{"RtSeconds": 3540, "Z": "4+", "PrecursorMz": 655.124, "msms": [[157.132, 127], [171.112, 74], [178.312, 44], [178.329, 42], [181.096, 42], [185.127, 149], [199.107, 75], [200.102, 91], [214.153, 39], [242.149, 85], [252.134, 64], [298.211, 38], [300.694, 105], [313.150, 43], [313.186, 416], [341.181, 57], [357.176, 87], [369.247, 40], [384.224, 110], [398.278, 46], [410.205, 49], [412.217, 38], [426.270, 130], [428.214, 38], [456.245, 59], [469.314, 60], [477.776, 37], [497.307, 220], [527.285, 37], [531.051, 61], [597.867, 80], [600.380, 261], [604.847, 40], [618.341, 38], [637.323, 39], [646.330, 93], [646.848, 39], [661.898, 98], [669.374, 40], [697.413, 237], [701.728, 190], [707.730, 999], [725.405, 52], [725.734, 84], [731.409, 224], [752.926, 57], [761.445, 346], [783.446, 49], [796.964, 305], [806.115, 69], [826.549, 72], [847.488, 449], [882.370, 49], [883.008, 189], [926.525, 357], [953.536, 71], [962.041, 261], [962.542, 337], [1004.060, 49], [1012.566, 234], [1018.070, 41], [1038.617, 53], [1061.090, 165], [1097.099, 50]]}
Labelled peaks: 600.380 (y5), 300.694 (y5^2+), 826.549 (y7 +LL), 597.867 (y10^2+ +RPD), 661.898 (y11^2+ +Q), 697.413 (y12^2+ +A), 761.445 (y13^2+ +Q), 796.964 (y14^2+ +A), 847.488 (y15^2+ +T), 883.008 (y16^2+ +A), 926.525 (y17^2+ +S), 962.041 (y18^2+ +A), 1012.566 (y19^2+ +T), 1061.090 (y20^2+ +P), 707.730 (y20^3+), 731.409 (y21^3+ +A), 185.127 (b2 +LA), 313.186 (b3 +Q), 426.270 (b4 +L), 497.307 (b5 +A), 752.926 (y13-NH3^2+), 1004.060 (y19-NH3^2+), 157.132 (a2), 398.278 (a4), 469.314 (a5), 171.112 (int(PT-CO)), 181.096 (int(PT-H2O)), 199.107 (int(PT)), 200.102 (int(AQ)), 214.153 (int(QL-CO)), 242.149 (int(QL)), 341.181 (int(APTA)), 357.176 (int(PTAS)), 384.224 (int(AQLA)), 428.214 (int(PTASA)), 962.542 (y18^2+ isotope)
Likeliest peptide: LAQLAPTASATAQAQRPDLLPSLRK [99%]
Mods: none | Calculated monoisotopic mass: 2616.4711 Da | Share of listed intensity explained: 81% | Bonds covered: 16 of 24 | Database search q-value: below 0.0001 | Neutral mass: 2616.467 Da | Specificity: one end was not made by the enzyme | Order taken from the database: L1-A2, R16-D18, P21-K25

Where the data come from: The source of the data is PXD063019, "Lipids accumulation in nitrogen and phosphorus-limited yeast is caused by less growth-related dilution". The study covers Yarrowia lipolytica and Rhodotorula toruloides. Conditions of this sample: strain: IFO0880; material: cells; method: label-free data-dependent acquisition, Orbitrap Fusion Lumos. The protease here was trypsin. Precursors were fragmented using HCD.